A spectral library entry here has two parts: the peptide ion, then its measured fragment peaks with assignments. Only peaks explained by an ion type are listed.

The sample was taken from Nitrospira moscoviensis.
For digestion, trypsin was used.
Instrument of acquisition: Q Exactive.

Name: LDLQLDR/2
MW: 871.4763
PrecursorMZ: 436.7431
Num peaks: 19
84.045 36 Imm-Q-NH3
86.097 999 Imm-L/I
88.039 17 Imm-D
101.071 31 Imm-Q
112.087 112 Imm-R-NH3
158.092 26 y1-NH3
175.118 237 y1
201.122 349 a2
229.117 144 b2
242.148 40 LQ internal
273.118 21 y2-NH3
290.144 35 y2
357.176 24 DLQ internal
386.201 19 y3-NH3
403.228 115 y3
514.262 36 y4-NH3
531.286 95 y4
644.368 235 y5
759.395 88 y6
Certainty: firm

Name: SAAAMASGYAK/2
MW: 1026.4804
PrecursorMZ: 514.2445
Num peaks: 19
84.081 915 Imm-K-NH3
104.053 191 Imm-M
129.102 532 y1-H2O
130.086 251 y1-NH3
131.081 817 a2
136.075 165 Imm-Y
147.112 550 y1
159.076 999 b2
218.149 209 y2
230.112 554 b3
301.149 116 b4
308.122 76 SGY internal
381.213 64 y3
438.232 87 y4
525.265 223 y5
596.299 347 y6
727.343 235 y7
798.378 181 y8
869.423 144 y9
Certainty: firm

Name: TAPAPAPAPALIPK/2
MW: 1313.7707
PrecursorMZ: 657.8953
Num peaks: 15
129.103 999 y1-H2O
130.087 122 y1-NH3
145.097 103 a2
147.113 218 y1
155.082 82 b2-H2O
173.093 107 b2
226.156 77 y2-H2O
242.150 80 a3
244.166 526 y2
270.145 117 b3
403.757 78 y8²⁺
638.422 172 y6
806.516 184 y8
877.543 64 y9
974.589 102 y10
Certainty: firm